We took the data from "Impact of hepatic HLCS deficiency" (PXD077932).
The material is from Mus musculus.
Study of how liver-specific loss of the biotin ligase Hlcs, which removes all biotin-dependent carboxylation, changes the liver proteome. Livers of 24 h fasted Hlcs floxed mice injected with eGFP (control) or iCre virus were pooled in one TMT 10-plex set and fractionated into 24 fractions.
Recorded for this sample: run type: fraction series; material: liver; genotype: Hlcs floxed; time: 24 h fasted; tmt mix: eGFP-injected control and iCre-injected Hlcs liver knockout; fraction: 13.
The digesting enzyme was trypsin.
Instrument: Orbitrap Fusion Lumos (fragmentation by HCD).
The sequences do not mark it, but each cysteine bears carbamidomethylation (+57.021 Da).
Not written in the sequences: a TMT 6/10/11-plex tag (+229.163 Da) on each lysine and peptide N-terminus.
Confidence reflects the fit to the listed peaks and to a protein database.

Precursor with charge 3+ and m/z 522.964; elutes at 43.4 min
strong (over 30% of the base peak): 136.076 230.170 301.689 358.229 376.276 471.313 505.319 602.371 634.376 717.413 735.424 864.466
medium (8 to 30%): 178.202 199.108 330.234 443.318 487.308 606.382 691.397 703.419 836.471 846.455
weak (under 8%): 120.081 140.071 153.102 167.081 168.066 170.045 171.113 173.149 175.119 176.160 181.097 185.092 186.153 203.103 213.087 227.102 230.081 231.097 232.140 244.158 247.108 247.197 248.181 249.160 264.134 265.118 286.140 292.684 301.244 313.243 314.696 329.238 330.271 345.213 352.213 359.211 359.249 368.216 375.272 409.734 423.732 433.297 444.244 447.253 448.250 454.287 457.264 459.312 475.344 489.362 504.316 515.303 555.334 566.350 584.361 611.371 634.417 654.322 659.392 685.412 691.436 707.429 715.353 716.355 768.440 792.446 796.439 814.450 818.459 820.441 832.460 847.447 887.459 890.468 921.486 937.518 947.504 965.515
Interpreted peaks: 602.37 (y3) | 471.31 (b2) | 505.32 (y2) | 376.28 (y1) | 358.23 (b1) | 634.38 (b3) | 864.47 (b5) | 717.41 (b4-18) | 735.42 (b4) | 301.69 (y3^2) | 230.17 (cleaved tag) | 136.08 (imm(Y)) | 836.47 (a5) | 487.31 (y2-18) | 606.38 (a3) | 443.32 (a2) | 330.23 (a1) | 703.42 (y4) | 199.11 (internal TP) | 846.46 (b5-18) | 213.09 (internal TE-18) | 707.43 (a4) | 231.10 (internal TE) | 965.52 (b6) | 227.10 (internal PE) | 937.52 (a6) | 203.10 (internal TE-28) | 247.11 (internal YT-18) | 814.45 (y5-18) | 947.50 (b6-18) | 352.21 (y4^2) | 292.68 (y3-18^2) | 584.36 (y3-18) | 181.10 (internal TP-18) | 454.29 (b2-17) | 265.12 (internal YT) | 832.46 (y5) | 171.11 (internal TP-28) | 359.25 (y1-17) | 685.41 (y4-18) | 244.16 (y2-18^2) | 847.45 (b5-17)
What it could be:
1. QLYTETPEK (0.99)
Formula: C65[13C]8H117N13[15N]2O22
Peptide ends: one end was not made by the enzyme
Order taken from the database: none